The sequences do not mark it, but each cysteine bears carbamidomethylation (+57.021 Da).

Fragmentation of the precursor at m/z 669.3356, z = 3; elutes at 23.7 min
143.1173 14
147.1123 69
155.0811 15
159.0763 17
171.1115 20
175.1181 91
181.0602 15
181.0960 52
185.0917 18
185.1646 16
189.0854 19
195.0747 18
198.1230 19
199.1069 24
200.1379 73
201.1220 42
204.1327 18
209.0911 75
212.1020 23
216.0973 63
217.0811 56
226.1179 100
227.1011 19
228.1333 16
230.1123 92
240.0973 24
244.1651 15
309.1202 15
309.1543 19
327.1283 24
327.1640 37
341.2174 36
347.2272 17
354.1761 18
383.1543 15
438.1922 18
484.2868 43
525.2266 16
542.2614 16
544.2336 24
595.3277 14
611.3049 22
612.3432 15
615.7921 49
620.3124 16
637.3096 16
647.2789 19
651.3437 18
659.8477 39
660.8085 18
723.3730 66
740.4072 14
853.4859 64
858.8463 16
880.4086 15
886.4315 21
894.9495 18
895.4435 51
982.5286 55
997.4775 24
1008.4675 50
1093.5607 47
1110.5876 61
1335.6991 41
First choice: EPTQSQPQQELQQHSLK
Conf.: 0.99
PTMs: none
Theoretical neutral mass: 2004.9865 Da
Error: -0.8 ppm
Intensity explained: 34%
Organism: Phaeodactylum tricornutum
Order taken from the database: E1-P2, T3-Q6, P7-Q8, S15-L16
Fragment ions: 147.1123 y1; 199.1069 a2; 209.0911 b2-18; 227.1011 b2; 309.1543 internal PTQ-18; 327.1640 internal PTQ; 347.2272 y3; 354.1761 internal QPQ; 438.1922 b4-18; 484.2868 y4; 525.2266 b5-18; 612.3432 y5; 723.3730 y6-17; 740.4072 y6; 853.4859 y7; 982.5286 y8; 1093.5607 y9-17; 1110.5876 y9; 1335.6991 y11

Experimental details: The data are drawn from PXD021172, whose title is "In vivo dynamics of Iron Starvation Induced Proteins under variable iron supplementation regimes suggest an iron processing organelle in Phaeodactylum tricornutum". organism=Phaeodactylum tricornutum. Recorded for this sample: material: cells. The peptides come from proteins digested with trypsin. Analysis was carried out on Q Exactive Plus.